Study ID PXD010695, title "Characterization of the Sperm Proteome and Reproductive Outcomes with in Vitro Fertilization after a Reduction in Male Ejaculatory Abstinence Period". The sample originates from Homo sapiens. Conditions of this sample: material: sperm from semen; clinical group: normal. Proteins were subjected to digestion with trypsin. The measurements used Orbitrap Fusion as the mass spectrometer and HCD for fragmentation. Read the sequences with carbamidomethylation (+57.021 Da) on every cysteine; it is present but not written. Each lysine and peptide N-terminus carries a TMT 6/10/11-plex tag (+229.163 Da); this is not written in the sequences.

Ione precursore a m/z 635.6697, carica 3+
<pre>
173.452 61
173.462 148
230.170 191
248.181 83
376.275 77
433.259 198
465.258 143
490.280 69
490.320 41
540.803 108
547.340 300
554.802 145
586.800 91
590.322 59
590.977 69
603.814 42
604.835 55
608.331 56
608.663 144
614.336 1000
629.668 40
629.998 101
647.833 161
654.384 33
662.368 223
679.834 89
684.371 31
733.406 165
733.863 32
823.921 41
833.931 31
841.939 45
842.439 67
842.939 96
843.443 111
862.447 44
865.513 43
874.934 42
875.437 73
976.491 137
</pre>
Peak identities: 376.275: y1, 490.320: y2, 547.340: y3, 662.368: y4, 733.406: y5, 862.447: y6, 976.491: y7, 465.258: b6++, 586.800: b8++, 679.834: b10++, 684.371: b4-NH3, 865.513: b6-CH4SO, 614.336: parent-CH4SO+++, 629.668: parent-H2O+++, 629.998: parent-NH3+++, 230.170: whole tag
Peptide: RPAM[Oxidation]LDNEADGNK
Conf.: near certain, 99%
Calculated monoisotopic mass: 1903.9828 Da
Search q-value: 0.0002
Protein's organism: Homo sapiens
Observed mass: 1903.987 Da